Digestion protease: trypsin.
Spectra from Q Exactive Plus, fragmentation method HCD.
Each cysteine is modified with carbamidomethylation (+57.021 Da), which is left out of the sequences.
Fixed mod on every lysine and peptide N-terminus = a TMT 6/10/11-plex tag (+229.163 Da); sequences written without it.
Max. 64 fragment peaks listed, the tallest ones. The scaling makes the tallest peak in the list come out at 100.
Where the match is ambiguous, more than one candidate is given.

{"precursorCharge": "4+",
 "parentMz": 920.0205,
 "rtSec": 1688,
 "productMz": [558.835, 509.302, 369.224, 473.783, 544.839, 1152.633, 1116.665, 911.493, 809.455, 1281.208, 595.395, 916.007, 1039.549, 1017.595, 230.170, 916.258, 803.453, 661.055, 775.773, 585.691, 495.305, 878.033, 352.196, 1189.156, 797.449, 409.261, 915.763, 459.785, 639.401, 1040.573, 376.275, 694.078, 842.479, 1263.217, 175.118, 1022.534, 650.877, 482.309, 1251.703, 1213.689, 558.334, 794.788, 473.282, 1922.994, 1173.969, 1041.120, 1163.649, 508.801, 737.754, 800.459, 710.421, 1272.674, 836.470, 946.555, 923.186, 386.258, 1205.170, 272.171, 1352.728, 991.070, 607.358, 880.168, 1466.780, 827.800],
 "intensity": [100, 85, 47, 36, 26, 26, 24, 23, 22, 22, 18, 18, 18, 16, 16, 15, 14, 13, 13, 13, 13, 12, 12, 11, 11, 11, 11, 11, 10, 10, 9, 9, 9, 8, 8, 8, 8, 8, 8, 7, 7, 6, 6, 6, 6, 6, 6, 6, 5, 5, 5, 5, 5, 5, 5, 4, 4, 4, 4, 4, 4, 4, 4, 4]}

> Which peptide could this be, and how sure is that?
  KTEEAVPSPKPEVMNTVLQNSDLLPPR: near certain

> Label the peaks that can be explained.
558.84  b6^2+
509.30  b5^2+
369.22  y3
473.78  b4^2+
1152.63  y10
1116.67  b6
911.49  y8
809.46  b16^3+
1281.21  y21^2+
595.40  y5
916.01  precursor-17^4+ 13C
1039.55  y9
1017.60  b5
230.17  tag ion
916.26  precursor-17^4+ 13C2
661.06  b12^3+
775.77  b15^3+
585.69  b10^3+
878.03  b10^2+
352.20  y3-17
1189.16  y19^2+
797.45  y7
409.26  b3^2+
915.76  precursor-17^4+
639.40  internal PSPK
694.08  b13^3+
842.48  b17^3+
1263.22  b17^2+
175.12  y1
650.88  b8^2+
482.31  y4
1251.70  y11
1213.69  b16^2+
1922.99  y17
737.75  b14^3+
710.42  y6
1272.67  y21-17^2+
946.56  b4
1205.17  b16-17^2+
272.17  y2
607.36  b7^2+
880.17  b18^3+
1466.78  y13

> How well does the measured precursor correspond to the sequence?
Theoretical m/z 920.0192; mass error +1.4 ppm.

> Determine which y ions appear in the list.
y1, y2, y3, y4, y5, y6, y7, y8, y9, y10, y11, y13, y17, y19 and y21.

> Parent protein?
Coatomer subunit beta' (COPB2, A0A8V1A960), residues 865 to 891.

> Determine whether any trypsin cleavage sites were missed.
The enzyme failed to cut after K1, giving a count of 1.